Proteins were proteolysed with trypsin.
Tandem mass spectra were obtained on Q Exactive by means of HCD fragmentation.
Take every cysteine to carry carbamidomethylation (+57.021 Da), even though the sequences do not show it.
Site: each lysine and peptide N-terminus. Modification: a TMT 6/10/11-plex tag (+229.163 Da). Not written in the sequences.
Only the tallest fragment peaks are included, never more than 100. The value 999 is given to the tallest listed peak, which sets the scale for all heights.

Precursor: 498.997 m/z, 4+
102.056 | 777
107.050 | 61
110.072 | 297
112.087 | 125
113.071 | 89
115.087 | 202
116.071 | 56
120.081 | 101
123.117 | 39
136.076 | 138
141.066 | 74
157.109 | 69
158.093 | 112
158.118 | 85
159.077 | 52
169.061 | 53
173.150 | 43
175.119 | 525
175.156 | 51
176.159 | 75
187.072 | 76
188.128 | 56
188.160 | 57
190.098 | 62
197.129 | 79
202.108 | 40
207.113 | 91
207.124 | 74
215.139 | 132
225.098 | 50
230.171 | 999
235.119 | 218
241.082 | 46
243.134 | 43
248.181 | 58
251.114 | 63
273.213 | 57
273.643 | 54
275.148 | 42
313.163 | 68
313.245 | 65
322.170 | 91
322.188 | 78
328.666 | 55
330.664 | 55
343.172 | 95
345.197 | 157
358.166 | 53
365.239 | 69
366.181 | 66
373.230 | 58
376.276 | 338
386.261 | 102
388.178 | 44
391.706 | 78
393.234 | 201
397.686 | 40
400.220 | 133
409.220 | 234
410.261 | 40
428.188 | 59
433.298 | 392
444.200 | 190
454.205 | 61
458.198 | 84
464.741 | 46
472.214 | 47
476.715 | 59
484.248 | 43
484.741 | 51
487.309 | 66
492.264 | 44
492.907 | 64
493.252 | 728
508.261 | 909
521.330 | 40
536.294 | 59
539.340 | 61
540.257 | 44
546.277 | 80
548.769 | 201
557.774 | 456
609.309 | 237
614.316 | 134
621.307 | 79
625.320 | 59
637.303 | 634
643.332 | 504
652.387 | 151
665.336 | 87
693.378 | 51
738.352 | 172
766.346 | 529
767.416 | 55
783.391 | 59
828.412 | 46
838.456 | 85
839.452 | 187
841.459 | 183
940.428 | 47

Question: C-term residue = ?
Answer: R (arginine).

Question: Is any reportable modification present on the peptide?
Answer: No, none to report.

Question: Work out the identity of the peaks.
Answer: 175.119 y1, 322.188 y2, 409.220 y3, 546.277 y4, 273.643 y4(2+), 643.332 y5, 322.170 y5(2+), 400.220 y6(2+), 464.741 y7(2+), 493.252 y8(2+), 557.774 y9(2+), 614.316 y10(2+), 393.234 b1, 508.261 b2, 637.303 b3, 766.346 b4, 157.109 y1-H2O, 158.093 y1-NH3, 625.320 y5-H2O, 313.163 y5-H2O(2+), 391.706 y6-NH3(2+), 484.248 y8-H2O(2+), 484.741 y8-NH3(2+), 548.769 y9-H2O(2+), 365.239 a1, 609.309 a3, 738.352 a4, 159.077 int EG-CO, 169.061 int EG-H2O, 187.072 int EG, 207.124 int PH-CO, 215.139 int EL-CO, 225.098 int HS, 235.119 int PH, 243.134 int EL, 343.172 int GER, 472.214 int EGER, 102.056 imm E, 110.072 imm H, 112.087 imm R-NH3, 120.081 imm F, 136.076 imm Y, 230.171 tag ion

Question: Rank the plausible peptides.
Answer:
  YDEELEGERPHSFR (0.99)

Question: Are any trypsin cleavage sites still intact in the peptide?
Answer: Zero missed sites.

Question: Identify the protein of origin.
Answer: U4/U6.U5 tri-snRNP-associated protein 1 (Sart1, Q9Z315), residues 337 to 350.

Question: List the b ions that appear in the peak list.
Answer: b1, b2, b3 and b4.